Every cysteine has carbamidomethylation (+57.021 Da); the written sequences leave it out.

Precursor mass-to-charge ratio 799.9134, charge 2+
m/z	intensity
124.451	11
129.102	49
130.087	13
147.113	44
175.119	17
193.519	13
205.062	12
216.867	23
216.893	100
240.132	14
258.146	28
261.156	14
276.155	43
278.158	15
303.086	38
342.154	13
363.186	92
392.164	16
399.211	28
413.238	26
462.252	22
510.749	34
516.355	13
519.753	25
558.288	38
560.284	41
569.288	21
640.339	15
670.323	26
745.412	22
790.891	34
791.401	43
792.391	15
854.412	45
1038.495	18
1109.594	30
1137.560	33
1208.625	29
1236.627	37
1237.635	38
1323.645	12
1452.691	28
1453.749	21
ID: AGGGRPSSPSPSVVSEK
Conf.: 0.99
PTMs: none
Monoisotopic mass: 1597.8060 Da
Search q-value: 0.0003
Protein: Calcium-dependent secretion activator 1 (CADPS, Q9ULU8)
Residues whose order the peaks leave open: A1-R5, P6-S8, P9-S10, P11-S12
Marked peaks:
mz,ion
129.102,y1-H2O
130.087,y1-NH3
147.113,y1
258.146,y2-H2O
276.155,y2
363.186,y3
399.211,b5
462.252,y4
510.749,b12-H2O^2+
519.753,b12^2+
560.284,b13-H2O^2+
569.288,b13^2+
670.323,b8
745.412,y7
790.891,p-H2O^2+
791.401,p-NH3^2+
854.412,b10
1038.495,b12
1137.560,b13
1236.627,b14
1237.635,b14 iso1
1323.645,b15
1452.691,b16
1453.749,y15-NH3

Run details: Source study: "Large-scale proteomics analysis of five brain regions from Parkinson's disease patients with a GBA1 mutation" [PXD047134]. organism=Homo sapiens. Conditions of this sample: material: brain tissue; clinical group: idiopathic Parkinson's disease. The digesting enzyme was trypsin. The instrument in this experiment was Q Exactive HF; ions were fragmented by HCD.